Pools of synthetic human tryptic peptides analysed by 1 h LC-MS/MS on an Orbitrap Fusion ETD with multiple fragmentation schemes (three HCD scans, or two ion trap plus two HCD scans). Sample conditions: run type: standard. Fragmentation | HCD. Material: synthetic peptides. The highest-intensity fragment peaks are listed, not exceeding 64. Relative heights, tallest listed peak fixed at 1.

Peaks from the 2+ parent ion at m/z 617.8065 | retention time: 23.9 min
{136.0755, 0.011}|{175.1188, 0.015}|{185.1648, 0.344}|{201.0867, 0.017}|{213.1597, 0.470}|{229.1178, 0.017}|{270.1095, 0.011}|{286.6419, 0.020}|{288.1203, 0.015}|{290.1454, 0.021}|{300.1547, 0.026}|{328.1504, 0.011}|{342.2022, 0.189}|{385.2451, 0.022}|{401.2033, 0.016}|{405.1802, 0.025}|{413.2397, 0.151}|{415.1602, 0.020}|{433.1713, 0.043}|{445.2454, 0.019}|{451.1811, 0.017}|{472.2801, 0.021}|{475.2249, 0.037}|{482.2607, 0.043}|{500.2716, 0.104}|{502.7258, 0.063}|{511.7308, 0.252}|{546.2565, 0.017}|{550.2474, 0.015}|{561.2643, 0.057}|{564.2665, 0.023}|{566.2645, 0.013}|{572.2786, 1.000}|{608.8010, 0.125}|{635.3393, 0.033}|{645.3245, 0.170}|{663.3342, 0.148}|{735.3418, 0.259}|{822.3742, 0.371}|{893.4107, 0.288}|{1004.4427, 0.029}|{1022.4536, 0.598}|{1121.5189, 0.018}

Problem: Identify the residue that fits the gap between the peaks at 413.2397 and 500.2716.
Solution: Subtraction gives 87.0319, which matches the residue mass of serine (S) (87.0320).

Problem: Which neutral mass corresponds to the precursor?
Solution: Take the m/z, subtract 1.00728, multiply what remains by 2, and you get 1233.598 Da.

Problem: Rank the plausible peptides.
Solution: LVEASYPGQDR
Reliability: 99%
Close rivals: none close

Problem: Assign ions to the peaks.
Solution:
572.28,y5
1022.45,y9
213.16,b2
822.37,y7
185.16,a2
893.41,y8
735.34,y6
511.73,y9^2
342.20,b3
645.32,b6-H2O
413.24,b4
663.33,b6
608.80,parent-H2O^2
500.27,b5
502.73,y9-H2O^2
561.26,y10^2
482.26,b5-H2O
475.22,y4
635.34,a6
1004.44,y9-H2O
300.15,internal VEA
385.25,a4
290.15,y2
472.28,a5
286.64,y5^2
1121.52,y10
451.18,internal EASY
229.12,internal VE
201.09,internal EA
288.12,internal EAS
175.12,y1
136.08,immonium Y
270.11,internal EAS-H2O

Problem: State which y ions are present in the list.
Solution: y1, y2, y4, y5, y6, y7, y8, y9 and y10.